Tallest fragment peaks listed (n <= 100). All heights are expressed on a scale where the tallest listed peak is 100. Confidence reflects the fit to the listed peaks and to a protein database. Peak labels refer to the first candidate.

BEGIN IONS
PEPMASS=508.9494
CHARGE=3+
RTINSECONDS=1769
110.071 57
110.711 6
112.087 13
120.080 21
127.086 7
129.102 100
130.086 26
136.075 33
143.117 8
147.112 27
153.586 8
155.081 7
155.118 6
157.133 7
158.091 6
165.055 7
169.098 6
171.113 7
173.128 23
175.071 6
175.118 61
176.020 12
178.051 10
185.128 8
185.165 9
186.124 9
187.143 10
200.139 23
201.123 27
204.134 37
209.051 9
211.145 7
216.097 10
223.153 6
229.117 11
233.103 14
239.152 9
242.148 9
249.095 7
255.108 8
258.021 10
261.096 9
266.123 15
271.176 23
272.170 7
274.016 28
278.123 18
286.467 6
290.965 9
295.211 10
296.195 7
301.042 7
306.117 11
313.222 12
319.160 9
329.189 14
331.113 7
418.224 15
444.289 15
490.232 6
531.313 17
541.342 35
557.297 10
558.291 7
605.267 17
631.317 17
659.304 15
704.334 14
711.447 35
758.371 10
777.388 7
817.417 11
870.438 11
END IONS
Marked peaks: 147.112 [y1] | 204.134 [y2] | 319.160 [y3] | 418.224 [y4] | 531.313 [y5] | 558.291 [y11^2] | 200.139 [b2] | 313.222 [b3] | 129.102 [y1-18] | 130.086 [y1-17] | 186.124 [y2-18] | 295.211 [b3-18] | 296.195 [b3-17]
Call: AKLPPSGQSQLVDGK (confidence 0.99)
Modified residues: none; Chemical formula: C66H113N19O22; Theoretical neutral mass: 1523.8308 Da; Mass error: -2.9 ppm; Intensity explained: 27%; Backbone bonds with an ion: 8 of 14; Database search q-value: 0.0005; Measured neutral mass: 1523.826 Da

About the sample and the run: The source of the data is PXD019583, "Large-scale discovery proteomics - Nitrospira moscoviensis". Sample: Nitrospira moscoviensis. Proteolytic enzyme: trypsin. The mass spectrometer used for acquisition was Q Exactive.